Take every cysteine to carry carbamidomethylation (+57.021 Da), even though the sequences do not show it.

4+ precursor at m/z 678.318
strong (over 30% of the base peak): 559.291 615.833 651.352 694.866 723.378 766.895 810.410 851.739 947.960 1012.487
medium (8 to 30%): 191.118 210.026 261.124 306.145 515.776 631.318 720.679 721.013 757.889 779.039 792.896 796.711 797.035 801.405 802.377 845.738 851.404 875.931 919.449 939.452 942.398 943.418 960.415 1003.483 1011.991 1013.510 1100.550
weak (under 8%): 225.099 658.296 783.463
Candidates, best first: {"SAFASSHQGSMSSGSAISGSVRPGSSQR": "99%"}
PTMs: none | Share of listed intensity explained: 85% | Backbone bonds with an ion: 16 of 27 | Taxon: Gibberella zeae | Precursor neutral mass: 2709.243 Da
Peak identities: 225.099 [internal-SH], 306.145 [b3], 515.776 [y10(2+)], 559.291 [y11(2+)], 615.833 [y12(2+)], 631.318 [y6], 651.352 [y13(2+)], 694.866 [y14(2+)], 720.679 [y22(3+)], 721.013 [y22(3+) M+1], 723.378 [y15(2+)], 757.889 [y16-H2O(2+)], 766.895 [y16(2+)], 801.405 [y17-H2O(2+)], 802.377 [y25(3+)], 810.410 [y17(2+)], 851.404 [y26(3+)], 851.739 [y26(3+) M+1], 875.931 [y18(2+)], 919.449 [y19(2+)], 939.452 [y20-NH3(2+)], 947.960 [y20(2+)], 960.415 [b10], 1003.483 [y21-NH3(2+)], 1011.991 [y21(2+)], 1012.487 [y21(2+) M+1], 1013.510 [y10-NH3], 1100.550 [y11-NH3]

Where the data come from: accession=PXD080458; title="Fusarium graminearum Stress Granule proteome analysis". The analysed material came from Fusarium graminearum. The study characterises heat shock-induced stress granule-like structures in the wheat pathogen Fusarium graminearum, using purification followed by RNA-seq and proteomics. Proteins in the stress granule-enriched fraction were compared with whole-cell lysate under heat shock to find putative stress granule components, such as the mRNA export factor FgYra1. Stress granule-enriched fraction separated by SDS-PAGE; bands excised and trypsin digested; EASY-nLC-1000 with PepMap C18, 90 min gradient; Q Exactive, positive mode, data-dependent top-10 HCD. Proteolysis was carried out with trypsin. MS used: Q Exactive.